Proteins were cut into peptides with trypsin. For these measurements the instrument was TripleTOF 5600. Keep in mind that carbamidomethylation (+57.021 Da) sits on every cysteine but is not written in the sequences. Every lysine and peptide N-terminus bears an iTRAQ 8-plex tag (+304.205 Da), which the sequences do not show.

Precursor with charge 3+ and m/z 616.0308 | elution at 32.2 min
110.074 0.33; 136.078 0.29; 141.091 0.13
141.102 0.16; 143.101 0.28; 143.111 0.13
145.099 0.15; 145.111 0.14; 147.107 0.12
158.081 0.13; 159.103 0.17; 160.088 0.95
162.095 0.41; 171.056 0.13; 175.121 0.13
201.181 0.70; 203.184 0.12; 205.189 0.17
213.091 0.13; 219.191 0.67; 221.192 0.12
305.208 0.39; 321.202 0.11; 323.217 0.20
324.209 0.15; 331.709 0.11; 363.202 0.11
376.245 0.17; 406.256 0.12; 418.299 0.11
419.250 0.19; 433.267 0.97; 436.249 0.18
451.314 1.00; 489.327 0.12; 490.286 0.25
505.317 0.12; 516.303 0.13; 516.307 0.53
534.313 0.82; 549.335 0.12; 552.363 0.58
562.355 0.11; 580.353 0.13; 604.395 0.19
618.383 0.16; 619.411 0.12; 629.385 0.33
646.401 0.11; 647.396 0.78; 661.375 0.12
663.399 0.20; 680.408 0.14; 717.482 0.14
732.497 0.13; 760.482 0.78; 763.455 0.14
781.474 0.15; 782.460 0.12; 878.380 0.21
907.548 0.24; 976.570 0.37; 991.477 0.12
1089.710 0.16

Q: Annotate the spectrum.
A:
y1+	451.314
b1+	433.267
b2+	534.313
b4+	760.482
b3+	647.396
y2+	552.363
b2-H2O+	516.307
cleaved tag	305.208
b6-H2O+	976.570
b3-H2O+	629.385
b5+	907.548
y3-NH3+	663.399
y4+	781.474
y3+	680.408
y4-H2O+	763.455
a3+	619.411
y3-H2O++	331.709

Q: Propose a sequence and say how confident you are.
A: QTLLFSATQTK [99%]